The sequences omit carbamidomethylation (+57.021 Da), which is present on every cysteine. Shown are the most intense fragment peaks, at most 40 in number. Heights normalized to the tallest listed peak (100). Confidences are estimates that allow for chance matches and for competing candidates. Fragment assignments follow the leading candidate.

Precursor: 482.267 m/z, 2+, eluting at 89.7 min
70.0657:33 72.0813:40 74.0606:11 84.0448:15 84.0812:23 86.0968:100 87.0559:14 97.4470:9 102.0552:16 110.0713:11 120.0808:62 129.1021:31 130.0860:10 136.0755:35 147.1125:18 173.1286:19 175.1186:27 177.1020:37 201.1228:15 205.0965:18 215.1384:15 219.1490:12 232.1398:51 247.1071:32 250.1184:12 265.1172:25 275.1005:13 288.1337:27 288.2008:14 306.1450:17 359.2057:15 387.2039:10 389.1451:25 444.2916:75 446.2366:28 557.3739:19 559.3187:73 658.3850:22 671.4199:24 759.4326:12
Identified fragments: {"175.12": "y1", "232.14": "y2", "446.24": "y4", "559.32": "y5", "658.39": "y6", "759.43": "y7", "205.10": "b2", "306.15": "b3", "288.13": "b3-H2O", "387.20": "b4-H2O", "177.10": "a2", "173.13": "int. TV-CO", "201.12": "int. TV", "72.08": "V immonium", "74.06": "T immonium", "86.10": "L/I immonium", "120.08": "F immonium"}
Best hit: GFTVIVDGR, 99%
Intensity explained: 53%
Bond coverage: 6 of 8
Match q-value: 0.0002
Organism: Mus musculus
Neutral mass: 962.519 Da
Order not shown by the fragments: G1-F2, V6-D7

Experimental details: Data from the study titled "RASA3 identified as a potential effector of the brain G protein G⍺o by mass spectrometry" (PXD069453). The biological source of the sample is Mus musculus. The sample: material: whole brain lysate immunoprecipitate; treatment: control IgG IP; extract: gel plug in-gel tryptic digest. Digestion: trypsin. Precursors were fragmented using HCD; instrument: Q Exactive Plus.